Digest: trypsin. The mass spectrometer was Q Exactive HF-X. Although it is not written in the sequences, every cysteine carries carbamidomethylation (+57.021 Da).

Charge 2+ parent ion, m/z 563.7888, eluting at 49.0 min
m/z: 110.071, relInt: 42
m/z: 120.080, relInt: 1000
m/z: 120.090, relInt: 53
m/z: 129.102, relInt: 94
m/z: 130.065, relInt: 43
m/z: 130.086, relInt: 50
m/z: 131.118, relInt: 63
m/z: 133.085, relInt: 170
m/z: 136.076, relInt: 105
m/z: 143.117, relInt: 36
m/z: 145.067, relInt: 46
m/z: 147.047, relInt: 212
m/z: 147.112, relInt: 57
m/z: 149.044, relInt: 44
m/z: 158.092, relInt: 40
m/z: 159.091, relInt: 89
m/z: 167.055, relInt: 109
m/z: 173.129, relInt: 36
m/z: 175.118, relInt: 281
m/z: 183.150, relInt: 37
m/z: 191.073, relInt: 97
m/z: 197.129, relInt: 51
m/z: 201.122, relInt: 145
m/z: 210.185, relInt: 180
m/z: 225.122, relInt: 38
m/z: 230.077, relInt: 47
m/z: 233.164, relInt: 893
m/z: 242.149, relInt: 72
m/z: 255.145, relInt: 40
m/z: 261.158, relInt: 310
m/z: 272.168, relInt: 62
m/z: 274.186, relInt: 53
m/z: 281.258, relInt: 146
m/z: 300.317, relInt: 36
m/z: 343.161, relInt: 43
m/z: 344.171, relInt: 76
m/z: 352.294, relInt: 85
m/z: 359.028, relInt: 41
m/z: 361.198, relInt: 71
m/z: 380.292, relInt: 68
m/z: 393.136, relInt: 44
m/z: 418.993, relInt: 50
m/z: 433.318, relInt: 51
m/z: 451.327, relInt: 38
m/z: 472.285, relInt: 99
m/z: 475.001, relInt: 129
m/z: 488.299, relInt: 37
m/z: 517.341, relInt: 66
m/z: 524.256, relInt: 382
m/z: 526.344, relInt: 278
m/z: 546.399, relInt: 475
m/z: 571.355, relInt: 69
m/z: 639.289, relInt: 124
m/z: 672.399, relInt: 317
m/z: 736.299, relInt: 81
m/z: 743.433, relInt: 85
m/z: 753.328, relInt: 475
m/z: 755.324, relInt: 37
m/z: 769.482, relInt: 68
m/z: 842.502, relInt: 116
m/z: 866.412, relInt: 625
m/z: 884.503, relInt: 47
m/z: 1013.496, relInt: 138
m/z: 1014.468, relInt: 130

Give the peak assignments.
175.118 y1
361.198 y2
524.256 y3
639.289 y4
753.328 y5
866.412 y6
1013.496 y7
261.158 b2
158.092 y1-NH3
344.171 y2-NH3
736.299 y5-NH3
233.164 a2
230.077 ND internal
343.161 IND internal
393.136 NDY internal
120.080 immonium F
136.076 immonium Y
159.091 immonium W

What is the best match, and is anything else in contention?
LFINDYWR
ID confidence: 0.99
Lower-ranked matches: none

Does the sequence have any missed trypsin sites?
No missed cleavages.

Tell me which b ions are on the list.
b2.